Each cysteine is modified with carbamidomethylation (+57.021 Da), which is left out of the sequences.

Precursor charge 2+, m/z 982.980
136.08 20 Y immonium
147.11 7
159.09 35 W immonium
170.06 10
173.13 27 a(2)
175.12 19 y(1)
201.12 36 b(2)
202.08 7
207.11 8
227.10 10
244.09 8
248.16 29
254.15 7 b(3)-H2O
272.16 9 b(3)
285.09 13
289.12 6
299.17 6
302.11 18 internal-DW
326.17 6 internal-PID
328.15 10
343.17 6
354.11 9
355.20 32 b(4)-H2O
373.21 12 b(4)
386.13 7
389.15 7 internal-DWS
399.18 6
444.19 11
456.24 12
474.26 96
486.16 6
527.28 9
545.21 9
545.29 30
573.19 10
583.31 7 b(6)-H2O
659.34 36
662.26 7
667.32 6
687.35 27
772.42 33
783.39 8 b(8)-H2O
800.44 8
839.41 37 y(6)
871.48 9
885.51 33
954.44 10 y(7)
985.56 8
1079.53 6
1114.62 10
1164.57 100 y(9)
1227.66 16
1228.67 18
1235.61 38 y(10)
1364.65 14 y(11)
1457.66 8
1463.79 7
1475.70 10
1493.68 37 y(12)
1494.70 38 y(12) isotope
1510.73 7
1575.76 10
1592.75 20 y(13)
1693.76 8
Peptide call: SLATVEEAPIDWSYVER, probability 0.90 / WDSNSFNEVLLNAPETK at M+1, probability 0.05
PTMs: none
Chemical formula: C88H133N21O30
Explained intensity: 48%
Bonds covered: 10 of 16

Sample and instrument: Proteolysis was carried out with trypsin. Note that fragmentation was by HCD.